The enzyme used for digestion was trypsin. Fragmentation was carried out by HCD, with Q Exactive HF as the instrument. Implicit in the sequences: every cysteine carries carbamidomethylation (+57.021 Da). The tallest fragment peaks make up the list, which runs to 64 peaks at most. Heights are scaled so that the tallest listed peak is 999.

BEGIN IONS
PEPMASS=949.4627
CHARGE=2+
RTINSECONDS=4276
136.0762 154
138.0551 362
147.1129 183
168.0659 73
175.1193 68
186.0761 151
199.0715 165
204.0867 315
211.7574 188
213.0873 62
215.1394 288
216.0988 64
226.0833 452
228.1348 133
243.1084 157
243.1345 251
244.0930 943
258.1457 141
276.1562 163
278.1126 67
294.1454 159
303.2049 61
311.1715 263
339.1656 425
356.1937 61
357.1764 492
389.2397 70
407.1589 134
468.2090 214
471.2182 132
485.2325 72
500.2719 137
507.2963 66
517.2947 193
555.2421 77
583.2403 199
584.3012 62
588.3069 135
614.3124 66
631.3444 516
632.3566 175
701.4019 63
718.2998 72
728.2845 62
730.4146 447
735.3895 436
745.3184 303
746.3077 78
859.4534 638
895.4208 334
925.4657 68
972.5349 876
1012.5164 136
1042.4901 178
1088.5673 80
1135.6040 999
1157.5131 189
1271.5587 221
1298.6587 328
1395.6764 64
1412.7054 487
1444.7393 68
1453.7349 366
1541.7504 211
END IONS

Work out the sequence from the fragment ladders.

Precursor (2+) at m/z 949.4627: neutral mass 1896.911 Da.

y series, C-terminal end first, starting from the mass of water plus a proton (19.018):
y1 147.1129: +128.0951 = K
y2 276.1562: +129.0433 = E
y3 389.2397: +113.0835 = L/I
y4 517.2947: +128.0550 = Q
y5 631.3444: +114.0497 = N
y6 730.4146: +99.0702 = V
y7 859.4534: +129.0388 = E
y8 972.5349: +113.0815 = L/I
y9 1135.6040: +163.0691 = Y
y10 1298.6587: +163.0547 = Y
y11 1412.7054: +114.0467 = N
y12 1541.7504: +129.0450 = E
From the last y ion to the intact peptide (MH+): 356.17 = a gap of unknown composition

b series, reading in from the N-terminus, initial value a proton (1.007):
b2 244.0930: +243.0857 = a gap that fits D + Q, or E + N, or G + W (order open)
b3 357.1764: +113.0834 = L/I

The steps fix [243.0857 Da]LENYYLEVNQLEK, where a mass stands for residues that they leave open. L is written for L/I.

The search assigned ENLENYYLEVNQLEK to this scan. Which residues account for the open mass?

243.0857: EN, 243.086 by calculation
The peptide's calculated mass is 1896.911 Da.

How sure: 99%
Annotation:
ion	m/z
imm(Y)	136.0762
y1+	147.1129
internal-LE-CO	215.1394
a2+	216.0988
b2-H2O+	226.0833
internal-NL	228.1348
internal-NQ	243.1084
internal-LE	243.1345
b2+	244.0930
y2-H2O+	258.1457
y2+	276.1562
internal-NY	278.1126
b3-H2O+	339.1656
internal-NQL	356.1937
b3+	357.1764
y3+	389.2397
internal-ENY	407.1589
b4-H2O+	468.2090
internal-NLEN	471.2182
internal-NQLE	485.2325
y4-NH3+	500.2719
y4+	517.2947
b5-NH3+	583.2403
y5-NH3+	614.3124
y5+	631.3444
y6+	730.4146
b6-H2O+	745.3184
b6-NH3+	746.3077
y7+	859.4534
y8+	972.5349
y9+	1135.6040
y10+	1298.6587
y11-NH3+	1395.6764
y11+	1412.7054
y12+	1541.7504